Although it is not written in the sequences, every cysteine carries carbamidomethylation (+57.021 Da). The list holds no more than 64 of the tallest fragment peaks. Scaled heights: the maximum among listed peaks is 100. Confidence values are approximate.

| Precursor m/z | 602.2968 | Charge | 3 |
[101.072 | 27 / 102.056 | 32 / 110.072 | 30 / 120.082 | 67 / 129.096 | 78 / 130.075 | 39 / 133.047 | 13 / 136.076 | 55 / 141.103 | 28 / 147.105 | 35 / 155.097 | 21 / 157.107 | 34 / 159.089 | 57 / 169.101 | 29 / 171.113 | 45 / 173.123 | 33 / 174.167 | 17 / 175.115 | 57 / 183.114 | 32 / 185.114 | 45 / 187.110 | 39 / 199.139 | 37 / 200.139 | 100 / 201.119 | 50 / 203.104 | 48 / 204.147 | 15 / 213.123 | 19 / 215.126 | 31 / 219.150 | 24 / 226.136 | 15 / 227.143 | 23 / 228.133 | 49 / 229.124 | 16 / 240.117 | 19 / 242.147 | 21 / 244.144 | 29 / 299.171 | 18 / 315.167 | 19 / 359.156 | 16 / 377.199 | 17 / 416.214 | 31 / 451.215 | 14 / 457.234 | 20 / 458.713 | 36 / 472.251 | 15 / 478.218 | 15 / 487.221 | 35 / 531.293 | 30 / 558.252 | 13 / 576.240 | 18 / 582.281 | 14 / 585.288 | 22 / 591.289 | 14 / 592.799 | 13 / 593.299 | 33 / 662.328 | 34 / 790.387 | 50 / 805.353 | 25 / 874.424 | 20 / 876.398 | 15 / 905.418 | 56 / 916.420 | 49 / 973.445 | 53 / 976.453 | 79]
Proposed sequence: TTSSQLTLPATQCPDGK
ID confidence: 85%
Mods: only the fixed ones | Matched intensity: 16% | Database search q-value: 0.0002 | Measured neutral mass: 1803.869 Da
Labelled peaks:
101.07,imm. Q
187.11,y2-NH3
203.10,b2
359.16,b4-H2O
416.21,y4
478.22,y9-H2O++
487.22,y9++
576.24,y5
585.29,y11-H2O++
805.35,y7
876.40,y8
973.45,y9

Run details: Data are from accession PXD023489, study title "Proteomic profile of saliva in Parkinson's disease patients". Source species: Homo sapiens. The sample: material: saliva. The protease here was trypsin. The experiment used Q Exactive as its mass spectrometer.